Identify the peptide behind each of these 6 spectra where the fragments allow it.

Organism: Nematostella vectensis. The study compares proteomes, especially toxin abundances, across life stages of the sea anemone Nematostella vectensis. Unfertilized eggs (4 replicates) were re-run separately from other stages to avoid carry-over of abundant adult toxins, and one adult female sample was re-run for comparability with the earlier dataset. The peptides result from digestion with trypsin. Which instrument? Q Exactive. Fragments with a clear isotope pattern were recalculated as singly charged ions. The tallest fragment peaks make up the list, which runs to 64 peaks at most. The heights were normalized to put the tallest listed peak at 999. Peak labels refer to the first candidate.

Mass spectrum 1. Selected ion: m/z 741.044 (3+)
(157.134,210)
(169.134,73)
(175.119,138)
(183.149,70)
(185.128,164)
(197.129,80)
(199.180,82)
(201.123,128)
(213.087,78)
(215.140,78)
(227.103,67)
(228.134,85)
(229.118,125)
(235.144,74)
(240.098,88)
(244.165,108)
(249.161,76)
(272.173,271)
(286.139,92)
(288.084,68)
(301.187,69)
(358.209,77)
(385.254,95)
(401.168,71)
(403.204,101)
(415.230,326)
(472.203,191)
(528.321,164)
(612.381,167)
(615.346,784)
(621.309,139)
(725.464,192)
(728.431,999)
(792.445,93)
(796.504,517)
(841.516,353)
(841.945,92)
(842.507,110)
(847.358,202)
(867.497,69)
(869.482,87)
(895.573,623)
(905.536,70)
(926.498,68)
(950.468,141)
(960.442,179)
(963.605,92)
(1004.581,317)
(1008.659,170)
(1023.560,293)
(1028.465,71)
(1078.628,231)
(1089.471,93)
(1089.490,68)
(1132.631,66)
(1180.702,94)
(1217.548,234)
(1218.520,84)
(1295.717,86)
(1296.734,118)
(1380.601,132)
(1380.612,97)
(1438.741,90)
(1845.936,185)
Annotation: 244.165 is y2 +PK | 301.187 is y3 +G | 358.209 is y4 +G | 415.230 is y5 +G | 528.321 is y6 +L | 615.346 is y7 +S | 728.431 is y8 +L | 841.516 is y9 +L | 1004.581 is y10 +Y | 1132.631 is y11 +Q | 847.358 is b7 | 960.442 is b8 +I | 1089.490 is b9 +E | 1217.548 is b10 +Q | 1380.612 is b11 +Y | 228.134 is int. LGG | 472.203 is int. DNIE
Sequence: TKLDC(+57.02)DNIEQYLLSLGGGPK 98%
Calculated monoisotopic mass: 2220.1096 Da
Residues the ladder does not order: T1-N7, P19-K20

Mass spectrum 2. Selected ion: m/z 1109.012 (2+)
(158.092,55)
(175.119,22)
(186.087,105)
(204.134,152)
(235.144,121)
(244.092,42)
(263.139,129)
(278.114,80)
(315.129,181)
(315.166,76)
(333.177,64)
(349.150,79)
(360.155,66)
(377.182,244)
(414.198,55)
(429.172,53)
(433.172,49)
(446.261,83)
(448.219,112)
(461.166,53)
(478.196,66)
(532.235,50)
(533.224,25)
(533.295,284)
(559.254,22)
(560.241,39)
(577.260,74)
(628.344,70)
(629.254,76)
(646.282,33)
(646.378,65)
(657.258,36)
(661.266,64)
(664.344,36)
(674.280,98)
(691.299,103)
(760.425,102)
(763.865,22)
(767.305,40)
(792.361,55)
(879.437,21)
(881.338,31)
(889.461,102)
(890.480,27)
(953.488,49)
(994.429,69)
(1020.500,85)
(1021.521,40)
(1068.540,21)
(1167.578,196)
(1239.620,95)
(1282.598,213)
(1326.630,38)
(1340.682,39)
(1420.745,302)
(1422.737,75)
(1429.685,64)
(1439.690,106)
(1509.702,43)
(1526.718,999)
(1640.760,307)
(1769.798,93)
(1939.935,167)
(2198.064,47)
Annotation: 204.134 is y2 +GK | 333.177 is y3 +E | 446.261 is y4 +L | 533.295 is y5 +S | 646.378 is y6 +I | 760.425 is y7 +N | 889.461 is y8 +E | 1020.500 is y9 +M | 1167.578 is y10 +F | 1282.598 is y11 +D | 1526.718 is y13 +PF | 763.865 is y13²⁺ | 1640.760 is y14 +N | 1769.798 is y15 +E | 263.139 is b2 +VY | 377.182 is b3 +N | 448.219 is b4 +A | 577.260 is b5 +E | 691.299 is b6 +N | 315.166 is y3-H2O | 1509.702 is y13-NH3 | 360.155 is b3-NH3 | 559.254 is b5-H2O | 560.241 is b5-NH3 | 674.280 is b6-NH3 | 235.144 is a2 | 158.092 is int. NA-CO | 186.087 is int. NA | 244.092 is int. EN | 278.114 is int. YN | 315.129 is int. NAE | 349.150 is int. YNA | 429.172 is int. NAEN | 478.196 is int. YNAE | 767.305 is int. PFDFME
Sequence: VYNAENPFDFMENISLEGK 99%
Calculated monoisotopic mass: 2216.0096 Da
Residues the ladder does not order: V1-Y2, P7-F8, G18-K19

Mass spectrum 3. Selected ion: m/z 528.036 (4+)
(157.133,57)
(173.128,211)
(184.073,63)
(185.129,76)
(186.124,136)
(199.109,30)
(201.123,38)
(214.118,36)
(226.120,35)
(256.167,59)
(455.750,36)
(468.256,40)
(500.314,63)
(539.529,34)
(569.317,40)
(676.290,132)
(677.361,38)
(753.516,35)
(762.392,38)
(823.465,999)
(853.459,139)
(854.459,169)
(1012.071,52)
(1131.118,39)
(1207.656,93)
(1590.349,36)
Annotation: 500.314 is y4 | 823.465 is y7 +PPE | 1207.656 is y11 | 214.118 is b2 +NV | 676.290 is b6 | 186.124 is a2 | 157.133 is int. AI-CO | 185.129 is int. AI | 226.120 is int. PQ | 256.167 is int. LAA | 677.361 is int. PPEPQK
Sequence: NVFDEAILAALEPPEPQKK 90%
Calculated monoisotopic mass: 2108.1154 Da
Residues the ladder does not order: N1-V2, F3-A6, A9-E12, P13-E15, P16-K19

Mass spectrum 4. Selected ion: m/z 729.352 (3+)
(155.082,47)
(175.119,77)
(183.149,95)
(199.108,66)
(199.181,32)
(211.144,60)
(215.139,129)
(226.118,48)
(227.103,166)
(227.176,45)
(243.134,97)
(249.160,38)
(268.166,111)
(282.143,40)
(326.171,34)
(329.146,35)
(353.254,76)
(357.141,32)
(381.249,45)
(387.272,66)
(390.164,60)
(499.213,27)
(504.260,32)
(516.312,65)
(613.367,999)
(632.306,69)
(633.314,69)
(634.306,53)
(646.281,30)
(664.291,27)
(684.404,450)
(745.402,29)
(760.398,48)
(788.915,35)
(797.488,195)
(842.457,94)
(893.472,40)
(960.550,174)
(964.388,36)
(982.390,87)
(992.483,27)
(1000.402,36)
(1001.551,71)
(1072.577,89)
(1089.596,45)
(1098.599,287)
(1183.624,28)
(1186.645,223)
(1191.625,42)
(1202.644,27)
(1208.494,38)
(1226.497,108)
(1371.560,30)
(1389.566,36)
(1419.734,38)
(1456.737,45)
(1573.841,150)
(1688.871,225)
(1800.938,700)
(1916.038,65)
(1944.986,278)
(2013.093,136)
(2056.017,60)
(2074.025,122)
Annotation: 175.119 is y1 +R | 387.272 is y3 +VL | 516.312 is y4 +E | 613.367 is y5 +P | 684.404 is y6 +A | 797.488 is y7 +L | 960.550 is y8 +Y | 1089.596 is y9 +E | 1186.645 is y10 +P | 1000.402 is b10 | 1226.497 is b12 +PE | 1389.566 is b13 +Y | 1072.577 is y9-NH3 | 329.146 is b4-H2O | 664.291 is b7-H2O | 982.390 is b10-H2O | 1208.494 is b12-H2O | 1371.560 is b13-H2O | 199.108 is int. TP | 227.103 is int. PE | 326.171 is int. PEV | 390.164 is int. PEY
Sequence: SGTTSTFC(+57.02)GTPEYLAPEVLR 90%
Calculated monoisotopic mass: 2185.0361 Da
Residues the ladder does not order: S1-T10, V18-L19

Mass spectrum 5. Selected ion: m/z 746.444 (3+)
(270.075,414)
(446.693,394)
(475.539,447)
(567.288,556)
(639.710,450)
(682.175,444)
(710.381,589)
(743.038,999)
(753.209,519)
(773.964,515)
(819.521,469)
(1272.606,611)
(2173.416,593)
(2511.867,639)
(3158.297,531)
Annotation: none made
Sequence: none found

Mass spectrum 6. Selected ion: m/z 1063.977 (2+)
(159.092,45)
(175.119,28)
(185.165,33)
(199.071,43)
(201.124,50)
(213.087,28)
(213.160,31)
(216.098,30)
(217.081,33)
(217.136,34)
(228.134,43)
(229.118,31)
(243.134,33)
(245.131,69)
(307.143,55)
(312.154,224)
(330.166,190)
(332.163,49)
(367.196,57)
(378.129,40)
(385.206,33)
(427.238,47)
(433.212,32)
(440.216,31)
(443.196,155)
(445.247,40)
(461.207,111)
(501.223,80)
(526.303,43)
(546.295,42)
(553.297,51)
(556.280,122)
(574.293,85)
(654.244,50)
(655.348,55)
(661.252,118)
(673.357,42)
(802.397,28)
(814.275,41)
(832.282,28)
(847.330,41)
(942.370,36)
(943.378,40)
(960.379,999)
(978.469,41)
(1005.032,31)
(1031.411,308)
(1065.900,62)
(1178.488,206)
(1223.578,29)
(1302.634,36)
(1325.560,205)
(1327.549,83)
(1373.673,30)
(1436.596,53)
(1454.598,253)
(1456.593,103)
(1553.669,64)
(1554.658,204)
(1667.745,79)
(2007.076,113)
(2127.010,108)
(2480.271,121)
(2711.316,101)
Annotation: 307.143 is y2 +C(+57.02)K | 501.223 is y4 +GH | 661.252 is y5 +C(+57.02) | 847.330 is y6 +W | 960.379 is y7 +P(+15.99) | 1031.411 is y8 +A | 1178.488 is y9 +F | 1325.560 is y10 +F | 1454.598 is y11 +E | 1553.669 is y12 +V | 217.081 is b2 +ES | 330.166 is b3 +L | 461.207 is b4 +M | 574.293 is b5 +L | 673.357 is b6 +V | 802.397 is b7 +E | 1436.596 is y11-H2O | 199.071 is b2-H2O | 312.154 is b3-H2O | 443.196 is b4-H2O | 556.280 is b5-H2O | 655.348 is b6-H2O | 433.212 is a4 | 546.295 is a5 | 185.165 is int. LV-CO | 201.124 is int. SL | 213.160 is int. LV | 217.136 is int. LM-CO | 229.118 is int. VE | 245.131 is int. LM | 332.163 is int. SLM | 445.247 is int. SLML | 654.244 is int. P(+15.99)WC(+57.02)GH | 814.275 is int. P(+15.99)WC(+57.02)GHC(+57.02) | 159.092 is immonium W
Sequence: ESLMLVEFFAP(+15.99)WC(+57.02)GHC(+57.02)K 80%; ESLMLVEFFAPW(+15.99)C(+57.02)GHC(+57.02)K 5%